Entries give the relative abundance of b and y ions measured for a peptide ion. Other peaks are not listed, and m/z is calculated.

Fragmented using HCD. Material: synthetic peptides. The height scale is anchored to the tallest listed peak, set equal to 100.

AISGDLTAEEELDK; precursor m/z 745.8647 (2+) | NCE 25
[147.113, 3] <y1>;
[185.128, 37] <b2>;
[262.140, 6] <y2>;
[272.160, 10] <b3>;
[329.182, 2] <b4>;
[375.224, 4] <y3>;
[444.209, 16] <b5>;
[504.266, 5] <y4>;
[524.264, 1] <y9++>;
[557.293, 8] <b6>;
[581.777, 1] <y10++>;
[633.309, 8] <y5>;
[653.804, 20] <y12++>;
[658.341, 5] <b7>;
[710.346, 5] <y13++>;
[729.378, 2] <b8>;
[762.352, 16] <y6>;
[833.389, 35] <y7>;
[858.420, 1] <b9>;
[934.436, 56] <y8>;
[987.463, 1] <b10>;
[1047.520, 20] <y9>;
[1116.505, 2] <b11>;
[1162.547, 10] <y10>;
[1219.569, 23] <y11>;
[1229.590, 1] <b12>;
[1306.601, 100] <y12>;
[1344.617, 1] <b13>

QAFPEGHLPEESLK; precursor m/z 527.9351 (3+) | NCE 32
[147.113, 22] <y1>;
[200.103, 4] <b2>;
[260.197, 4] <y2>;
[347.229, 9] <y3>;
[351.687, 21] <y6++>;
[408.229, 3] <y7++>;
[476.271, 8] <y4>;
[476.759, 3] <y8++>;
[505.269, 12] <y9++>;
[569.791, 4] <y10++>;
[605.314, 4] <y5>;
[618.317, 75] <y11++>;
[691.851, 18] <y12++>;
[702.367, 100] <y6>;
[815.451, 18] <y7>;
[1009.531, 11] <y9>

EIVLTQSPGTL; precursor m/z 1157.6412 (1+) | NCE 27
[342.202, 52] <b3>;
[387.224, 100] <y4>;
[455.286, 23] <b4>;
[474.256, 61] <y5>;
[556.334, 35] <b5>;
[602.314, 21] <y6>;
[684.393, 21] <b6>;
[703.362, 14] <y7>;
[771.425, 86] <b7>;
[816.446, 17] <y8>;
[915.515, 10] <y9>

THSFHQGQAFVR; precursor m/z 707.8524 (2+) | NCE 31
[175.119, 17] <y1>;
[239.114, 81] <b2>;
[274.187, 4] <y2>;
[326.146, 27] <b3>;
[421.256, 4] <y3>;
[462.210, 4] <b8++>;
[471.749, 24] <y8++>;
[473.214, 7] <b4>;
[492.293, 7] <y4>;
[497.728, 5] <b9++>;
[545.283, 5] <y9++>;
[571.262, 4] <b10++>;
[588.799, 29] <y10++>;
[610.273, 10] <b5>;
[620.352, 4] <y5>;
[657.329, 28] <y11++>;
[677.373, 45] <y6>;
[738.332, 8] <b6>;
[805.432, 49] <y7>;
[923.412, 3] <b8>;
[942.490, 64] <y8>;
[994.449, 3] <b9>;
[1089.559, 50] <y9>;
[1141.517, 2] <b10>;
[1176.591, 100] <y10>;
[1240.586, 3] <b11>

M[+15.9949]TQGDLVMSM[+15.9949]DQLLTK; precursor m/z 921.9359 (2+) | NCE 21
[248.160, 40] <y2>;
[249.090, 13] <b2>;
[361.245, 14] <y3>;
[377.149, 11] <b3>;
[474.329, 13] <y4>;
[602.387, 11] <y5>;
[662.281, 19] <b6>;
[761.350, 39] <b7>;
[797.894, 42] <y14++>;
[1082.522, 100] <y9>;
[1181.590, 43] <y10>;
[1466.723, 20] <y13>

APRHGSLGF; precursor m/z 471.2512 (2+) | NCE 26
[166.086, 28] <y1>;
[223.108, 37] <y2>;
[260.143, 2] <b5++>;
[303.659, 20] <b6++>;
[325.198, 6] <b3>;
[336.192, 9] <y3>;
[360.201, 62] <b7++>;
[388.712, 100] <b8++>;
[435.733, 26] <y8++>;
[462.257, 38] <b4>;
[480.245, 3] <y5>;
[519.279, 7] <b5>;
[606.311, 31] <b6>;
[617.304, 8] <y6>;
[719.395, 38] <b7>;
[773.405, 6] <y7>;
[776.416, 26] <b8>;
[870.458, 3] <y8>